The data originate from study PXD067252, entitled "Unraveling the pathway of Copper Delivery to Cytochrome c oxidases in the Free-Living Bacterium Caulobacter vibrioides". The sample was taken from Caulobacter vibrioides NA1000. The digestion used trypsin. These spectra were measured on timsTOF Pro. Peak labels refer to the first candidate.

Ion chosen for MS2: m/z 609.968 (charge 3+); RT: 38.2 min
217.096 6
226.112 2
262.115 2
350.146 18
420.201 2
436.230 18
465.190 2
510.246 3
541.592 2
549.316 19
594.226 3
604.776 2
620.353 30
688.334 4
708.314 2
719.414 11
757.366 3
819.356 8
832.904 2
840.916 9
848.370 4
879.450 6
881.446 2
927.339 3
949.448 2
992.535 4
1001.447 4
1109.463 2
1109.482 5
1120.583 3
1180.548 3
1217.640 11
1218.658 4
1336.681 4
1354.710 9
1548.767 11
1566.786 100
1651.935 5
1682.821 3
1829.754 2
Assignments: [(436.230, "y3 +FNR"), (549.316, "y4 +L"), (620.353, "y5 +A"), (719.414, "y6 +V"), (879.450, "y7 +C[Carbamidomethyl]"), (992.535, "y8 +L"), (1120.583, "y9 +Q"), (1217.640, "y10 +P"), (1354.710, "y11 +H"), (1566.786, "y13 +PD"), (840.916, "y14²⁺ +N"), (262.115, "b2 +FN"), (708.314, "b6"), (949.448, "b8 +QL"), (1109.482, "b9 +C[Carbamidomethyl]"), (604.776, "b10²⁺ +V"), (1548.767, "y13-H2O"), (594.226, "b5-NH3"), (819.356, "b7-NH3"), (688.334, "b12-NH3²⁺"), (350.146, "int. PDH")]
Candidate: FNPDHPQLC[Carbamidomethyl]VALFNR (almost certain)
Modified residues: carbamidomethylation on C9; Elemental formula: C82H122N24O22S; Intensity explained: 83%; Bond coverage: 11 of 14; Precursor neutral mass: 1826.882 Da; Residues whose order the peaks leave open: P3-D4, F13-R15